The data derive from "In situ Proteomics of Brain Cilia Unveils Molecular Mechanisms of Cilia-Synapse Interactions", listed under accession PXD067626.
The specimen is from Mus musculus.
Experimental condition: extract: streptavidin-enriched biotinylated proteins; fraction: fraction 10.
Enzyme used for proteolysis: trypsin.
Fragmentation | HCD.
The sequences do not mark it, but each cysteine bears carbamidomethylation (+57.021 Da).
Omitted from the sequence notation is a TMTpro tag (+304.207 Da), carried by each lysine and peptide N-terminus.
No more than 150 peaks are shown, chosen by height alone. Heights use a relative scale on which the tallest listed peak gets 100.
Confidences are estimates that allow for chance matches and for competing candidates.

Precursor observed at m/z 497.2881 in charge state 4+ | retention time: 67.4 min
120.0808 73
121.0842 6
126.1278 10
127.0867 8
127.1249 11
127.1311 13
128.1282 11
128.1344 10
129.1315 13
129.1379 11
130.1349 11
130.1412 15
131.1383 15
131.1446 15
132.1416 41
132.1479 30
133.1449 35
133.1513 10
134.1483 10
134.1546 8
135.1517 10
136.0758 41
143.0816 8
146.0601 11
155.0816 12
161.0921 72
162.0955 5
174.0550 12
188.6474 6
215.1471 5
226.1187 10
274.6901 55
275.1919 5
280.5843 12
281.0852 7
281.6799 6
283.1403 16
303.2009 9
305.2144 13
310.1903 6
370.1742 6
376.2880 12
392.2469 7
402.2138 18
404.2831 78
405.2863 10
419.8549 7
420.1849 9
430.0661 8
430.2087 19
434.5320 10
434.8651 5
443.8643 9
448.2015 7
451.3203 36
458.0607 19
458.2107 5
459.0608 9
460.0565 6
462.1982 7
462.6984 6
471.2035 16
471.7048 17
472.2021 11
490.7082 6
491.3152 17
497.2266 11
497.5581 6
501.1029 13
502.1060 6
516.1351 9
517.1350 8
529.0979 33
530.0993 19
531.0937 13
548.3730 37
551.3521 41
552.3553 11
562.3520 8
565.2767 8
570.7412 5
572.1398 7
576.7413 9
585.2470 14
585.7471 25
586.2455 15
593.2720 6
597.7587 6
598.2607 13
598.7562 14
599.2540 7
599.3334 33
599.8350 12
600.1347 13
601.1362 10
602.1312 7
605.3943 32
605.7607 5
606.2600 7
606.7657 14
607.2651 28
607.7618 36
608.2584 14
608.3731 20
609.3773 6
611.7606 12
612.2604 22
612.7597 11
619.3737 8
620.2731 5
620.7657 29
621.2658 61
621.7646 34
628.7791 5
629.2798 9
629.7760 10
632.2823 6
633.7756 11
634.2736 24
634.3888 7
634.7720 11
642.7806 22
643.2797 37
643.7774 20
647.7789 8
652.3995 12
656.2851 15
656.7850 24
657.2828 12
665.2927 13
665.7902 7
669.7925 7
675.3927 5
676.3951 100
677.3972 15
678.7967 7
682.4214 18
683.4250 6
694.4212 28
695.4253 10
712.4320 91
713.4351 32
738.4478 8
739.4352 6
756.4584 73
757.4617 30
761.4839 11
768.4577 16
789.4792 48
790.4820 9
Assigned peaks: immonium F 120.0808; immonium F isotope 121.0842; reporter ion 126.1278; reporter ion 127.1249; reporter ion 127.1311; reporter ion 128.1282; reporter ion 128.1344; reporter ion 129.1315; reporter ion 129.1379; reporter ion 130.1349; reporter ion 130.1412; reporter ion 131.1383; reporter ion 131.1446; reporter ion 132.1416; reporter ion 132.1479; reporter ion 133.1449; reporter ion 133.1513; reporter ion 134.1483; reporter ion 134.1546; reporter ion 135.1517; immonium Y 136.0758; int. PGA 226.1187; y(2)++ 274.6901; y(2)++ isotope 275.1919; int. PGAG 283.1403; y(3)++ 303.2009; whole tag 305.2144; b(1)+ 392.2469; int. PGAGF 430.2087; y(1)+ 451.3203; b(2)+ 491.3152; y(2)+ 548.3730; b(3)+ 562.3520; int. PGAGFY 593.2720; y(9)++ 599.3334; y(9)++ isotope 599.8350; y(3)+ 605.3943; b(4)+ 619.3737; b(5)+ 676.3951; b(5)+ isotope 677.3972; a(6)+ 761.4839; y(4)+ 768.4577; b(6)+ 789.4792; b(6)+ isotope 790.4820
Suggested sequence: SVAGGLPGAGFYGPK (99%)
Formula: C80[13C]14H146N18[15N]4O24
Calculated mass: 1985.1231 Da
Error: +0.1 ppm
Backbone bonds with an ion: 10 of 14
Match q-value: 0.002
Taxon: Mus musculus